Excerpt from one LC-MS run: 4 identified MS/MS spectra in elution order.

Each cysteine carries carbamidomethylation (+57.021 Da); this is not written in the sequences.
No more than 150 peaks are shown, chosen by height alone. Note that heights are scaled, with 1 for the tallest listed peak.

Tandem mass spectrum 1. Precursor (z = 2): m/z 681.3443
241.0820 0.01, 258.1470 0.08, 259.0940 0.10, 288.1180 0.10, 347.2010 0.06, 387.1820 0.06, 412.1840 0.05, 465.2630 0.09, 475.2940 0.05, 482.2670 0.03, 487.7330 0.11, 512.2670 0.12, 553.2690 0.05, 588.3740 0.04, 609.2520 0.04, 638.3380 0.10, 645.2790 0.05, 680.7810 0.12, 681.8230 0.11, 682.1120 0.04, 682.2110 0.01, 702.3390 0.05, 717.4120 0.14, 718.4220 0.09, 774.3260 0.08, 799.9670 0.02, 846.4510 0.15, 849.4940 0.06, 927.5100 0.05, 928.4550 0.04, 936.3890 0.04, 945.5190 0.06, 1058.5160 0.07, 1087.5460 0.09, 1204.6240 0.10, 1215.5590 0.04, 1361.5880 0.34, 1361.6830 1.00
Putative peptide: SAEEVEEIKAEK (99%)
Modified residues: none | Molecular formula: C57H96N14O24 | Monoisotopic mass: 1360.6722 Da | Share of listed intensity explained: 50% | Bonds covered: 7 of 11 | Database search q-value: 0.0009
Fragment ions:
258.1470,y2-H2O
288.1180,b3
475.2940,y4
588.3740,y5
645.2790,b6
717.4120,y6
718.4220,y6 M+1
774.3260,b7
846.4510,y7
927.5100,y8-H2O
945.5190,y8
1215.5590,b11
1361.6830,precursor

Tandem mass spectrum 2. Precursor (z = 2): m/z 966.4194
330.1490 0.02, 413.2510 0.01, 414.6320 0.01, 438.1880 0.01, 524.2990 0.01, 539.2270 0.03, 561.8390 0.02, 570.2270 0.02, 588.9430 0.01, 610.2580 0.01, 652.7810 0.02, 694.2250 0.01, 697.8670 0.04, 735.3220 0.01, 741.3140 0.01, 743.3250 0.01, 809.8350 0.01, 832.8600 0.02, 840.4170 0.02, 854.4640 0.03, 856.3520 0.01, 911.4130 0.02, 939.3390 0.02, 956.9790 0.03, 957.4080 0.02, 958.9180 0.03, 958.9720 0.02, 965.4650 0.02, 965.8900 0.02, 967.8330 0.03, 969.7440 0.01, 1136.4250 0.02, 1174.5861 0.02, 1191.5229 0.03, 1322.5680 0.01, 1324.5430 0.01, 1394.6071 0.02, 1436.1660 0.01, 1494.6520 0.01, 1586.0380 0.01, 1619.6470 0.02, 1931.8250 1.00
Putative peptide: LAEQAERYDDMATCMK (90%)
Modified residues: only the fixed ones | Molecular formula: C78H126N22O29S3 | Monoisotopic mass: 1930.8223 Da | Share of listed intensity explained: 70% | Bonds covered: 6 of 15 | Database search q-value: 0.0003
Fragment ions:
438.1880,y3
539.2270,y4
610.2580,y5
652.7810,b11-H2O^2+
741.3140,y6
809.8350,y13^2+
856.3520,y7
957.4080,precursor-H2O^2+
1191.5229,b10
1322.5680,b11
1494.6520,b13
1931.8250,precursor

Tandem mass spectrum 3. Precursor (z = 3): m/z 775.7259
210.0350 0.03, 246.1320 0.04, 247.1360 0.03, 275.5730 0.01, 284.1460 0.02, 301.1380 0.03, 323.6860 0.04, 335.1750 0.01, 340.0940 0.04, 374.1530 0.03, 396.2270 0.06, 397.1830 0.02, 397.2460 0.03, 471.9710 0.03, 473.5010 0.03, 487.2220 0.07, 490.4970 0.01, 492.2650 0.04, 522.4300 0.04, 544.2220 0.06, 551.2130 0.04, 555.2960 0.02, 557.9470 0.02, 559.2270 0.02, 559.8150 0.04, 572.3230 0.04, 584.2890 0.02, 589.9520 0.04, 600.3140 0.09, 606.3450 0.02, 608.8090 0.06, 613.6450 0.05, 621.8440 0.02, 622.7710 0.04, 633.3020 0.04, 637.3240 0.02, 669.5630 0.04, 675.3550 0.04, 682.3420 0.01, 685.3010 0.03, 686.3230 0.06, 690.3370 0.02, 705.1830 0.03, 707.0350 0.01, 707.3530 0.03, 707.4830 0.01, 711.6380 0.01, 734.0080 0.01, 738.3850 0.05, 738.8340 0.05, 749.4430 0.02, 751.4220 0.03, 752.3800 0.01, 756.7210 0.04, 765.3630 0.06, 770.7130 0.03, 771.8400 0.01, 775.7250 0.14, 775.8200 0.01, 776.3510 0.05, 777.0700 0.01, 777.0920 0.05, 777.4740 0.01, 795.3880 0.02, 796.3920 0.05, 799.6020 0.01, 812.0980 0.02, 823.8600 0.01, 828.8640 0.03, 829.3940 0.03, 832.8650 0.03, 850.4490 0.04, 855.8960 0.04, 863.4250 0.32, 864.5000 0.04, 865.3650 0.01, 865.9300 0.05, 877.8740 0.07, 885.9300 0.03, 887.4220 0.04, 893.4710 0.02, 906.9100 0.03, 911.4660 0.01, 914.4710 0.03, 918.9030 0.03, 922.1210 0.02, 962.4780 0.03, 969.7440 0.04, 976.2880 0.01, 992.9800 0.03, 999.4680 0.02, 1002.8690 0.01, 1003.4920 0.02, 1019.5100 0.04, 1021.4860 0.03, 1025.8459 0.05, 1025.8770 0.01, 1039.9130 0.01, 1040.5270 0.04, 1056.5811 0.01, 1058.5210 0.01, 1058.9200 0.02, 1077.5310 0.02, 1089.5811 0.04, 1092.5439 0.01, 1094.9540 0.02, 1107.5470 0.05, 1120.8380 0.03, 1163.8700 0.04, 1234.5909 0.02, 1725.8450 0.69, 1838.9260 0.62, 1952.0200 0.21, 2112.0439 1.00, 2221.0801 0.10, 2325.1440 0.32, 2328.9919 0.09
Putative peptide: NVCIIPVSAHGTNPASAVMAGMK (90%)
Modified residues: only the fixed ones | Molecular formula: C98H165N29O30S3 | Monoisotopic mass: 2324.1439 Da | Share of listed intensity explained: 56% | Bonds covered: 10 of 22 | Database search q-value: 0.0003 | Protein match: Glycine cleavage system P protein (CHLRE_12g534800v5, A8IVM9) | Protein's organism: Chlamydomonas reinhardtii
Fragment ions:
335.1750,y3
374.1530,b3
397.2460,internal-IPVS
572.3230,a5
600.3140,b5
682.3420,b13^2+
686.3230,y14^2+
690.3370,y7-NH3
707.3530,y7
765.3630,y16^2+
775.7250,precursor^3+
863.4250,y18^2+
911.4660,y19-NH3^2+
962.4780,y10
1058.5210,y11-H2O
1234.5909,y13
1725.8450,y18
1838.9260,y19
1952.0200,y20
2112.0439,y21
2325.1440,precursor

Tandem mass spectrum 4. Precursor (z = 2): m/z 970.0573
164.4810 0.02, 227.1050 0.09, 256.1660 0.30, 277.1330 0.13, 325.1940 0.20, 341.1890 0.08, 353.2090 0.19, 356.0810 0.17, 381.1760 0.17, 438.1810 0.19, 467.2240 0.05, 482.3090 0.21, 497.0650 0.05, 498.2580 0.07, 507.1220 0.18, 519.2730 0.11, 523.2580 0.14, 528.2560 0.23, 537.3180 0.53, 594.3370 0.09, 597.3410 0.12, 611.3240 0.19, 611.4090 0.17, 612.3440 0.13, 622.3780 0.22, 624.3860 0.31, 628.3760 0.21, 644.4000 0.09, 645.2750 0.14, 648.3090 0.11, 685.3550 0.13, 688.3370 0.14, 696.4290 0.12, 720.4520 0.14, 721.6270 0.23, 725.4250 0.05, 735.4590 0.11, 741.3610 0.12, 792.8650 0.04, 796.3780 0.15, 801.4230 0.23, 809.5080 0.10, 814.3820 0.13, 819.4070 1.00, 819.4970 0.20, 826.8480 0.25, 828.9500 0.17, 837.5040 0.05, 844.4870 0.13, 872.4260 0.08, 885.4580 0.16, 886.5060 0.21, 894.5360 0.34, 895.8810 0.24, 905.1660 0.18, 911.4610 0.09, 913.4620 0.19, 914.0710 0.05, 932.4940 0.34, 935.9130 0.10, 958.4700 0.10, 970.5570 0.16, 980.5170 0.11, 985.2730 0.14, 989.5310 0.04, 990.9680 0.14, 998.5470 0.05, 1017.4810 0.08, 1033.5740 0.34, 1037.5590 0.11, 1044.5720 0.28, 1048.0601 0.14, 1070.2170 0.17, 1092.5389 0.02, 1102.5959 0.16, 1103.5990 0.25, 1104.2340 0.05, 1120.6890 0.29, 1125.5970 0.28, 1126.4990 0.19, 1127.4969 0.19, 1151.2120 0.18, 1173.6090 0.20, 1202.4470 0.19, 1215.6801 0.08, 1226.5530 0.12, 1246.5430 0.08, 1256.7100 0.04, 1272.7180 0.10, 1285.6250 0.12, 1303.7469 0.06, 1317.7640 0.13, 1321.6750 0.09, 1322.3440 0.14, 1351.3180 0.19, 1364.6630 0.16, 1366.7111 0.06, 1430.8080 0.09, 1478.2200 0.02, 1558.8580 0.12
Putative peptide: LGLPELTLGIIPGFGGTQR (90%)
Modified residues: none | Molecular formula: C89H147N23O25 | Monoisotopic mass: 1938.0938 Da | Share of listed intensity explained: 18% | Bonds covered: 6 of 18 | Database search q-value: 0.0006 | Protein match: Uncharacterized protein (CHLRE_16g695050v5, A0A2K3CS97) | Protein's organism: Chlamydomonas reinhardtii
Fragment ions:
648.3090,y6-NH3
809.5080,a8
819.4070,y8
819.4970,b8-H2O
837.5040,b8
894.5360,b9
932.4940,y9
1102.5959,y11
1120.6890,b11
1215.6801,y12
1558.8580,y15

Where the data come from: The digest was prepared with trypsin. Measured on Q Exactive.